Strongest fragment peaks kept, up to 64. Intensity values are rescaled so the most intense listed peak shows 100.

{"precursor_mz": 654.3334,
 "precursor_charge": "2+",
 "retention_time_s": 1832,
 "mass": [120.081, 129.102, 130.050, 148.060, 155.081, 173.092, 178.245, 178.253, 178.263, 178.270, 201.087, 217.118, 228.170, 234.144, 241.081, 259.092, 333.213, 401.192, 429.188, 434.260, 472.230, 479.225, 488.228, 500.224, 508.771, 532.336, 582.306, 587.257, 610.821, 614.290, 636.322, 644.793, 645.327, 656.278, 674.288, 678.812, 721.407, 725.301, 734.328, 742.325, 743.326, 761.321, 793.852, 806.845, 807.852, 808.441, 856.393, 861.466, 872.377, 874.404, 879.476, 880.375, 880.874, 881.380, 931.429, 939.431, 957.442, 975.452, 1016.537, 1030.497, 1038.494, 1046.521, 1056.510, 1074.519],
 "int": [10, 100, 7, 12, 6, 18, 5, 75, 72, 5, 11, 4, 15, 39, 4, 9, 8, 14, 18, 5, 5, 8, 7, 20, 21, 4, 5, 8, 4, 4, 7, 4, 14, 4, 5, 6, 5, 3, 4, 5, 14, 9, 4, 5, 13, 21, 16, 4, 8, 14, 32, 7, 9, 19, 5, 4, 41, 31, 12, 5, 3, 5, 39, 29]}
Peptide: GSFHASSSLTVKS
Confidence in the match: confident
Mods: none; Chemical formula: C56H90N16O20; Protein match: IgG receptor FcRn large subunit p51 (FCGRT, P55899); Protein positions: 255-267; Organism: Homo sapiens; Precursor neutral mass: 1306.652 Da; Residues whose order the peaks leave open: G1-S2, K12-S13
Fragment assignments:
mz,ion
234.14,y2
333.21,y3
434.26,y4
721.41,y7
808.44,y8
879.48,y9
1016.54,y10
508.77,y10++
582.31,y11++
429.19,b4
500.22,b5
587.26,b6
674.29,b7
761.32,b8
874.40,b9
975.45,b10
488.23,b10++
1074.52,b11
217.12,y2-NH3
861.47,y9-H2O
656.28,b7-H2O
856.39,b9-H2O
957.44,b10-H2O
479.23,b10-H2O++
1056.51,b11-H2O
401.19,a4
472.23,a5
1046.52,a11
645.33,prec-H2O++
228.17,int VK
120.08,F immonium

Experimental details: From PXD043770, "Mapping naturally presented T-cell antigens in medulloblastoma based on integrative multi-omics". The specimen is from Homo sapiens. Recorded for this sample: material: brain tumor tissue; clinical group: medulloblastoma; extract: HLA class II immunoprecipitation (Tü39 and L243). The analysis was done without digesting the sample with a protease. Instrument = Orbitrap Fusion Lumos; fragmentation = HCD.